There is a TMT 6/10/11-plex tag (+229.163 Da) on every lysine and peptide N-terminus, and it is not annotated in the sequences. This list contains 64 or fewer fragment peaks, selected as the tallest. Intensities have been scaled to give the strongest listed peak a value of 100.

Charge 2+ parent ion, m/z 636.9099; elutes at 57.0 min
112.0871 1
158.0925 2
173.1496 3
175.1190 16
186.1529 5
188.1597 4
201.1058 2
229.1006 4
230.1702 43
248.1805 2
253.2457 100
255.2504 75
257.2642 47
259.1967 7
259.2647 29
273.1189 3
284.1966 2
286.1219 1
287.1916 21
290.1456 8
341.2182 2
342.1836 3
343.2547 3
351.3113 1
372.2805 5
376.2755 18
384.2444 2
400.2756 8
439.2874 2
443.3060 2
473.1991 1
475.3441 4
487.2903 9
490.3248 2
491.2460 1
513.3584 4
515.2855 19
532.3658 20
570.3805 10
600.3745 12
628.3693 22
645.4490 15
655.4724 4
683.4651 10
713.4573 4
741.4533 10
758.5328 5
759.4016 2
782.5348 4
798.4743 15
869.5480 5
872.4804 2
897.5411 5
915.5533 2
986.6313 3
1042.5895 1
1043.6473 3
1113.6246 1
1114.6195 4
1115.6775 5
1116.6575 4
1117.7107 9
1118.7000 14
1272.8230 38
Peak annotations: 376.2755 [y1], 475.3441 [y2], 532.3658 [y3], 645.4490 [y4], 758.5328 [y5], 986.6313 [y7], 287.1916 [b1], 384.2444 [b2], 515.2855 [b3], 628.3693 [b4], 741.4533 [b5], 798.4743 [b6], 897.5411 [b7], 259.1967 [a1], 487.2903 [a3], 600.3745 [a4], 713.4573 [a5], 869.5480 [a7], 284.1966 [int. LLG], 342.1836 [int. PML], 230.1702 [cleaved tag]
Putative IDs:
  GPMLLGVK [high]
Chemical formula: C53[13C]8H107N11[15N]2O13S
Mass error: +0.9 ppm
Bonds covered: 7 of 7
Observed mass: 1271.805 Da
Residues whose order the peaks leave open: none
Likely interfering peptide: GIIGLVAEDR, charge 2, m/z 636.38; its peaks: 175.1190 [y1], 290.1456 [y2], 400.2756 [b2], 513.3584 [b3], 570.3805 [b4], 683.4651 [b5], 759.4016 [y7], 782.5348 [b6], 872.4804 [y8]

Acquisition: Sample: Lathyrus oleraceus subsp. oleraceus. Conditions of this sample: material: seed protein isolate. Digest: trypsin. MS instrument: Q Exactive.